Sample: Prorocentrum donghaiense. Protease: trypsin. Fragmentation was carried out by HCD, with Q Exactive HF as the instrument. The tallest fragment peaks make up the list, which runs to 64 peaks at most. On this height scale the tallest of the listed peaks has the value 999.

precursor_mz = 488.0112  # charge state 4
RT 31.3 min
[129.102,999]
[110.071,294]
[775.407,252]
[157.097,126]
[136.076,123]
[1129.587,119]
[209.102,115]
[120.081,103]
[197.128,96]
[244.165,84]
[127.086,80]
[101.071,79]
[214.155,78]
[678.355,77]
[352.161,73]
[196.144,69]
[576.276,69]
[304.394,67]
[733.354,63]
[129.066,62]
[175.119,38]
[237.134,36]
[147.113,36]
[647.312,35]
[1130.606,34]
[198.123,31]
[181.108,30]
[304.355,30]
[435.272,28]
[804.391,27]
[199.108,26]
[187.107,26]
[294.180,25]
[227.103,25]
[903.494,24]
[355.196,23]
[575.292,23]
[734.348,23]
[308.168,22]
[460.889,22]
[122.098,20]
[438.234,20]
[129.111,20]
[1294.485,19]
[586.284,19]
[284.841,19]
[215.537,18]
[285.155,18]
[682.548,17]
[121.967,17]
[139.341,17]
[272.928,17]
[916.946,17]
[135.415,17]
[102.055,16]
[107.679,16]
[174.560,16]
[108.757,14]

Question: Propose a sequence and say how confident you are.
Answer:
* GVQIDVHAPEKPNEFLR | 99%

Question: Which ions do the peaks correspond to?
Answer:
101.071,imm(Q)
102.055,imm(E)
110.071,imm(H)
120.081,imm(F)
129.102,a2
157.097,b2
175.119,y1
181.108,HA-CO internal
199.108,PE-CO internal
209.102,HA internal
227.103,PE internal
237.134,VH internal
285.155,b3
308.168,VHA internal
352.161,DVH internal
355.196,PEK internal
435.272,y3
678.355,y5
775.407,y6
903.494,y7
1129.587,y9

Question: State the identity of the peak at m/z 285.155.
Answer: What appears at m/z 285.155 is b3, namely the first 3 residues (GVQ), charge 1+.

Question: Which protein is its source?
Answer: AAA+ ATPase domain-containing protein (PCOR1329_LOCUS67048, A0ABN9WG62, Prorocentrum cordatum), residues 167 to 183.

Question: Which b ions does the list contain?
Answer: b2 and b3.